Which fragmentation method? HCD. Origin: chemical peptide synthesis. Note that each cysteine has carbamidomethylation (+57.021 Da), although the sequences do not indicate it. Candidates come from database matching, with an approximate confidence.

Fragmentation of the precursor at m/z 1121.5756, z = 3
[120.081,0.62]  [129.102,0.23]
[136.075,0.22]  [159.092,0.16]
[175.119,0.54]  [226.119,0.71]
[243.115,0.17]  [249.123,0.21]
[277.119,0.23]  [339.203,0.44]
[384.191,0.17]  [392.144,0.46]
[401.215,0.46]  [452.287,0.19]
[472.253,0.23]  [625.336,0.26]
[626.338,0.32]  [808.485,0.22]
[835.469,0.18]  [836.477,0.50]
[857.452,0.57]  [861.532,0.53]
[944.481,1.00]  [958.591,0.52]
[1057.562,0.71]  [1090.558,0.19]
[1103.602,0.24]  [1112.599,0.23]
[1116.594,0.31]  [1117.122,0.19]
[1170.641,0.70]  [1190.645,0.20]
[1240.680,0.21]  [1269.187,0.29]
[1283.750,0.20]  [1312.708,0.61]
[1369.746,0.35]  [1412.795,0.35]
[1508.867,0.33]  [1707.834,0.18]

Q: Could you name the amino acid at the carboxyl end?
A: Arginine, written R.

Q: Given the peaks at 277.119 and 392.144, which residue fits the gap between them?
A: The difference is 115.025, which corresponds to aspartate (D), residue mass 115.027.

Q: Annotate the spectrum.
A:
175.119,y1
401.215,y3
472.253,y4
857.452,y8
944.481,y9
1057.562,y10
1170.641,y11
1283.750,y12
1508.867,y14
1116.594,y20²⁺
1240.680,y22²⁺
1269.187,y23²⁺
1312.708,y24²⁺
277.119,b2
392.144,b3
1707.834,b15
384.191,y3-NH3
249.123,a2
226.119,int(PQ)
339.203,int(PQI)
452.287,int(PQII)
120.081,Imm-F
136.075,Imm-Y

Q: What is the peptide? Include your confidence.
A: {"FEDFSLSGTFGTRYVFPQIILSGSQLAPER": "99%"}

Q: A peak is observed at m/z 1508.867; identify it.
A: The peak at m/z 1508.867 comes from y14, that is, the last 14 residues (PQIILSGSQLAPER), charge 1+.

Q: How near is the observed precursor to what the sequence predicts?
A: That is an error of +2.0 ppm, since the calculated m/z is 1121.5734.